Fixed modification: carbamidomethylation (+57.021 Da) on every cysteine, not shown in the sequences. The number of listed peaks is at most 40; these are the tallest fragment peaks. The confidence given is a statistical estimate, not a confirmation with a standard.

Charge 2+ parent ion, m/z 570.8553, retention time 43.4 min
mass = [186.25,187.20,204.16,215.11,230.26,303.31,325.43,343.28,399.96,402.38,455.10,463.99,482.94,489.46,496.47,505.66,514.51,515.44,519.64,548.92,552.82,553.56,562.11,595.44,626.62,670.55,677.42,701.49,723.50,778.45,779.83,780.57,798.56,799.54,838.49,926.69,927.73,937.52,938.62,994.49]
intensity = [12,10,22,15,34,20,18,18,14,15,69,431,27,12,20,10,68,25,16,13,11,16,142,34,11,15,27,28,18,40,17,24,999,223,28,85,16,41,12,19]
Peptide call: ITKPGEIVVGK (moderate); or LTKPGEIVVGK (very low)
Precursor neutral mass: 1139.696 Da
Assignments, assuming the first:
798.56 → y8
463.99 → y9++
799.54 → y8 isotope
562.11 → precursor-H2O++
926.69 → y9
514.51 → y10++
937.52 → b9
838.49 → b8
701.49 → y7
780.57 → y8-H2O
204.16 → y2
303.31 → y3
927.73 → y9 isotope
938.62 → b9 isotope

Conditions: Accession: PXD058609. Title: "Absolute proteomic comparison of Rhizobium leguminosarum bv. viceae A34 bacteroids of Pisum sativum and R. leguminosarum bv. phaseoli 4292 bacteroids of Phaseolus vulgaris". Conditions of this sample: material: root nodule bacteroids. The peptides come from proteins digested with trypsin. Instrument and fragmentation method: LTQ Orbitrap, CID. MS2 resolution: low (0.5 m/z tolerance).